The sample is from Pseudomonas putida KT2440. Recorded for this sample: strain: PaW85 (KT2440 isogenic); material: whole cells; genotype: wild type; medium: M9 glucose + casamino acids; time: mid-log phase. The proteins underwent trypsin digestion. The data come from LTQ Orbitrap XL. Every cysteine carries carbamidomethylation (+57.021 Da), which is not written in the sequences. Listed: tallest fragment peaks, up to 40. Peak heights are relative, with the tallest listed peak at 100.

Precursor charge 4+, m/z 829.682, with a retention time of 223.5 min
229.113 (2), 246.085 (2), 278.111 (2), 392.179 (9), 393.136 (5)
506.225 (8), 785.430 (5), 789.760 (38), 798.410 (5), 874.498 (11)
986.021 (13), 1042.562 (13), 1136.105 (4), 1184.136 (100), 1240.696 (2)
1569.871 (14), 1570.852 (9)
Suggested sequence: AQMNYDLIPSVIYTHPEIAWVGKTEQALK
Reliability: 0.60
Precursor neutral mass: 3314.699 Da
Fragment ions:
- 278.111: int. NY
- 392.179: int. YDL
- 506.225: int. NYDL
- 785.430: y14^2
- 789.760: y21^3
- 874.498: y8
- 986.021: y17^2
- 1042.562: y18^2
- 1184.136: y21^2
- 1569.871: y14